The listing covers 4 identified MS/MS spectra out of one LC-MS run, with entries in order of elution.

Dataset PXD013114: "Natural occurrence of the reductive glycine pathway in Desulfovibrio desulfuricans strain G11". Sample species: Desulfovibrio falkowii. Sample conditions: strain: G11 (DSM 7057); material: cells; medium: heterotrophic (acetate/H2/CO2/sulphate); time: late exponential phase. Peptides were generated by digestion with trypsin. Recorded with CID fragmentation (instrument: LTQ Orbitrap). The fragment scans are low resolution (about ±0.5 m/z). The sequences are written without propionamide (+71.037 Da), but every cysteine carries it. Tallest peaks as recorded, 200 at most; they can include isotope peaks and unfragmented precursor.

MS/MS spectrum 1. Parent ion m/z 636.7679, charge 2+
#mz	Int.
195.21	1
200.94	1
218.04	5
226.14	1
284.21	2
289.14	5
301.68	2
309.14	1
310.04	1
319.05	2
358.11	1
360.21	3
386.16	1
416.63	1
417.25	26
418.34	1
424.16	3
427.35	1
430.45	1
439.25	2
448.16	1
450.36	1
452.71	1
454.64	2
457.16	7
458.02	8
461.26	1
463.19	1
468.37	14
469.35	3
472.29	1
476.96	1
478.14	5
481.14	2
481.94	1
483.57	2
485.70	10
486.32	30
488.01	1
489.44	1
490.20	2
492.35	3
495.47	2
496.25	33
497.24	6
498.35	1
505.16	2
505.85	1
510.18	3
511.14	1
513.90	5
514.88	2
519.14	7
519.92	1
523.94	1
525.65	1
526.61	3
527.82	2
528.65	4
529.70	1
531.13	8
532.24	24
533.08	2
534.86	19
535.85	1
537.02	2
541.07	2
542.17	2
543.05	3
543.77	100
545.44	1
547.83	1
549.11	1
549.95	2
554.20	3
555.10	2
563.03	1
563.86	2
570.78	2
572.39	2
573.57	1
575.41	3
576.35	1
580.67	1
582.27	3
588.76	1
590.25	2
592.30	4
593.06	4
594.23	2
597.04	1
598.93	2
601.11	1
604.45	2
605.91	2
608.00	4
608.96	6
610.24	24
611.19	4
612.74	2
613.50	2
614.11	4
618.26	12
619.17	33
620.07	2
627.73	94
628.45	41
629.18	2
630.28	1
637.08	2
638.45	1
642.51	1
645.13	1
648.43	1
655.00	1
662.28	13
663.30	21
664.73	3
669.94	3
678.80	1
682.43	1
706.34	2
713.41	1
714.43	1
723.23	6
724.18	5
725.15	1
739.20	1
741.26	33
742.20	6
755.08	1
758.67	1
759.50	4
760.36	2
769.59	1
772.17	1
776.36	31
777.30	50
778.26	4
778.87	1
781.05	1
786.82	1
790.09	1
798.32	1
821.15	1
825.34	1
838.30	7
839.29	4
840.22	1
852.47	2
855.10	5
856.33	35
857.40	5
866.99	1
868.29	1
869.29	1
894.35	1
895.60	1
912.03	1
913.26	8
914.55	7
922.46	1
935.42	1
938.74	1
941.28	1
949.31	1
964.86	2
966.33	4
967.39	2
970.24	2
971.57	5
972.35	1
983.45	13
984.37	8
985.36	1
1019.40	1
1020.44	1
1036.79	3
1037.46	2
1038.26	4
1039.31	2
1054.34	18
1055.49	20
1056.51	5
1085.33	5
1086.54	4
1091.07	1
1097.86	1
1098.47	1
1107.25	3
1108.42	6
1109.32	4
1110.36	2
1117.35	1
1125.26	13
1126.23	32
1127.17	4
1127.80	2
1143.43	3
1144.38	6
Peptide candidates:
  GEDGHNMN[+0.9840]GAAAK - 99%
Mass error: +0.9 ppm; Intensity explained: 53%; Protein match: Adenylyl-sulfate reductase subunit alpha (aprA, A0ABQ0E4A1)
Annotation: 289.14 -> y3 +AAK | 360.21 -> y4 +A | 417.25 -> y5 +G | 532.24 -> y6 +N[+0.9840] | 663.30 -> y7 +M | 777.30 -> y8 +N | 486.32 -> y10 2+ +GH | 543.77 -> y11 2+ +D | 496.25 -> b5 | 610.24 -> b6 +N | 741.26 -> b7 +M | 856.33 -> b8 +N[+0.9840] | 913.26 -> b9 +G | 984.37 -> b10 +A | 1055.49 -> b11 +A | 534.86 -> y11-H2O 2+ | 478.14 -> b5-H2O | 592.30 -> b6-H2O | 723.23 -> b7-H2O | 838.30 -> b8-H2O | 966.33 -> b10-H2O | 1038.26 -> b11-NH3 | 1108.42 -> b12-H2O | 582.27 -> a6 | 627.73 -> precursor-H2O 2+ | 418.34 -> y5 iso1 | 497.24 -> b5 iso1 | 533.08 -> y6 iso1 | 611.19 -> b6 iso1 | 742.20 -> b7 iso1 | 778.26 -> y8 iso1 | 857.40 -> b8 iso1 | 967.39 -> b10-H2O iso1 | 985.36 -> b10 iso1 | 1039.31 -> b11-NH3 iso1 | 1056.51 -> b11 iso1

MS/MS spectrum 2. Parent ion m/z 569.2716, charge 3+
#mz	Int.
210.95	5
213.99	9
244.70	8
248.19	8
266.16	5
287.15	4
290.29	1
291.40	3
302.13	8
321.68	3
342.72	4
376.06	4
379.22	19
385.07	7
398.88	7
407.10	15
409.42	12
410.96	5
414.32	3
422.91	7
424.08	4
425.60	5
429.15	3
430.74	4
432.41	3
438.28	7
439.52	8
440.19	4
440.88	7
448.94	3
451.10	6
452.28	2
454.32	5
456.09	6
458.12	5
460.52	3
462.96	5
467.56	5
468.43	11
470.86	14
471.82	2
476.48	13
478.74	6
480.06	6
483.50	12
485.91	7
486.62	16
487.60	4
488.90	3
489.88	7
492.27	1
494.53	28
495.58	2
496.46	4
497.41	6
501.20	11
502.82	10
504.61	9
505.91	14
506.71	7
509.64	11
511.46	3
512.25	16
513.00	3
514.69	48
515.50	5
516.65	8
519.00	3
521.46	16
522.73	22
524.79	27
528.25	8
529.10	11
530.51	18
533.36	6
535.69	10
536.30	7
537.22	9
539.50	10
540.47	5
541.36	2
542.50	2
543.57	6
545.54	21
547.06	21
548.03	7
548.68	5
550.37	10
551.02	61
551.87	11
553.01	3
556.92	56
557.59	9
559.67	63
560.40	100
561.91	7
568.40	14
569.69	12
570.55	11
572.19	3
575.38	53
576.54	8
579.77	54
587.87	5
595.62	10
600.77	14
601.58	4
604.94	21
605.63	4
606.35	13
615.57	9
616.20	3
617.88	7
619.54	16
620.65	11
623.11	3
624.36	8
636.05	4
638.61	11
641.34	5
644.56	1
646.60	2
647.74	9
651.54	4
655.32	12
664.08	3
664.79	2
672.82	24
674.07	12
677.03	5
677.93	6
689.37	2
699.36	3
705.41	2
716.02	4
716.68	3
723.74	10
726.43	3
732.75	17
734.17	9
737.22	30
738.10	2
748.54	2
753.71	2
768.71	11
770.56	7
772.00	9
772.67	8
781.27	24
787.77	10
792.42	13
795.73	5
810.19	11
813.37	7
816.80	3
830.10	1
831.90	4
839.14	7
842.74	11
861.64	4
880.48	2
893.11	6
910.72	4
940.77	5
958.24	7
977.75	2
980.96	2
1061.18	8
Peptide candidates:
  SGSEDAPADKTASAAAGAK via the M+1 peak - 99%
Intensity explained: 19%; Protein match: Ribonuclease G (Defa_17440, A0ABQ0E9L2)
Annotation: 575.38 -> y7 | 579.77 -> y13 2+ | 615.57 -> y14 2+ +A | 672.82 -> y15 2+ +D | 737.22 -> y16 2+ +E | 781.27 -> y17 2+ +S | 547.06 -> b6 | 530.51 -> b11 2+ | 213.99 -> b3-H2O | 529.10 -> b6-H2O | 556.92 -> b12-H2O 2+ | 548.03 -> b6 iso1 | 576.54 -> y7 iso1

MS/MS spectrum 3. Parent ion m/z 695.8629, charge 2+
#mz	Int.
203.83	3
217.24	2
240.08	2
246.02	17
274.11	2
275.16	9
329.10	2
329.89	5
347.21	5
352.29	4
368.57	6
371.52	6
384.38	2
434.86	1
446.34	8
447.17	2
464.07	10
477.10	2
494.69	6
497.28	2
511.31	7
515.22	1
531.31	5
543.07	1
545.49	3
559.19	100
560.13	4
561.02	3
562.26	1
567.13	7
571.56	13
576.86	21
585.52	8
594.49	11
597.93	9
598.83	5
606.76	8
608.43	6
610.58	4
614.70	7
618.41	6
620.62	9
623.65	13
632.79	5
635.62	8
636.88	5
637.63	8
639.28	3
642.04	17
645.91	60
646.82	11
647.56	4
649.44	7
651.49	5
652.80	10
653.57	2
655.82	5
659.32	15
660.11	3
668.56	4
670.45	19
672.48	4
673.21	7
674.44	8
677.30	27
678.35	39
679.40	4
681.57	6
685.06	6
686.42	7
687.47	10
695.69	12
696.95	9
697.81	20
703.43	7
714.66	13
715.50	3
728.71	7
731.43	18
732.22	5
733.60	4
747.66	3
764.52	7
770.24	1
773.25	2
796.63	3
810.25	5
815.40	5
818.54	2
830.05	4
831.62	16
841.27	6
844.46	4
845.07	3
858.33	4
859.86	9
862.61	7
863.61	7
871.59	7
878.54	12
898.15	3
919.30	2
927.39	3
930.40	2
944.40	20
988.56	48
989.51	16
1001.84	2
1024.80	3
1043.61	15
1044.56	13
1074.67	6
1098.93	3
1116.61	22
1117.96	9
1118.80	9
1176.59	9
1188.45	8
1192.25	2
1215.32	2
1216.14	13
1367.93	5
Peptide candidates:
  VCKEQGDIVTAR via the M+1 peak - 99%
Intensity explained: 34%; Protein match: Bacterioferritin (Defa_09500, A0ABQ0E6V6)
Annotation: 347.21 -> y3 +TAR | 446.34 -> y4 +V | 674.44 -> y6 +DI | 731.43 -> y7 +G | 988.56 -> y9 +EQ | 1116.61 -> y10 +K | 645.91 -> y11 2+ +C | 274.11 -> b2 +VC | 531.31 -> b4 +KE | 659.32 -> b5 +Q | 944.40 -> b8 +GDI | 1043.61 -> b9 +V | 927.39 -> b8-NH3 | 246.02 -> y2 or a2 | 559.19 -> y5 or y10 2+ | 447.17 -> y4 iso1 | 989.51 -> y9 iso1

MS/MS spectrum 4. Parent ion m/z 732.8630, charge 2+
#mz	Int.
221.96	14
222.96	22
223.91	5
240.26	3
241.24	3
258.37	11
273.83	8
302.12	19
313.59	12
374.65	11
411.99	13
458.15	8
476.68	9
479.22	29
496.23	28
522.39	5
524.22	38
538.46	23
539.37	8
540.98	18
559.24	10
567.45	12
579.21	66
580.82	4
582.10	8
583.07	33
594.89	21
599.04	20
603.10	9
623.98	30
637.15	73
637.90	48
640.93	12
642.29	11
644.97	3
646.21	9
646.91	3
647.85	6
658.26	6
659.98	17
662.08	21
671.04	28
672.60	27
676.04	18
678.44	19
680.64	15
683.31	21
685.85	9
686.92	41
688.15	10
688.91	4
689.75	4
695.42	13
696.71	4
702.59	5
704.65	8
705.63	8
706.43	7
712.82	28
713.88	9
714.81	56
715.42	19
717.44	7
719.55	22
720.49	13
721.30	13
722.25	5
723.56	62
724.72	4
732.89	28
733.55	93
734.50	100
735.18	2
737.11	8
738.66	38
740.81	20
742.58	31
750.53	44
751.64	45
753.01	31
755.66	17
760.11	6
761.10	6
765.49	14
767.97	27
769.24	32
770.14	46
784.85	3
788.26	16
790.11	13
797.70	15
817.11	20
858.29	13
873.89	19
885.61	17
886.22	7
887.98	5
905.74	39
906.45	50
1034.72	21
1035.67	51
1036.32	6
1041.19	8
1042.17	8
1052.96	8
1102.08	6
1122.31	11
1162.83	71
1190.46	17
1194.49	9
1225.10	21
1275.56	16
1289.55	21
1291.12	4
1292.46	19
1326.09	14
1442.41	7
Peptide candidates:
  TAEKEYYGFTVR via the M+1 peak - 99%
Intensity explained: 12%; Protein match: Basic amino acid ABC transporter substrate-binding protein (Defa_19480, A0ABQ0E9M1)
Annotation: 522.39 -> y4 | 742.58 -> y6 +YG | 905.74 -> y7 +Y | 1034.72 -> y8 +E | 1162.83 -> y9 +K | 582.10 -> y9 2+ | 302.12 -> b3 +TAE | 559.24 -> b5 +KE | 885.61 -> b7 +YY | 723.56 -> precursor-H2O 2+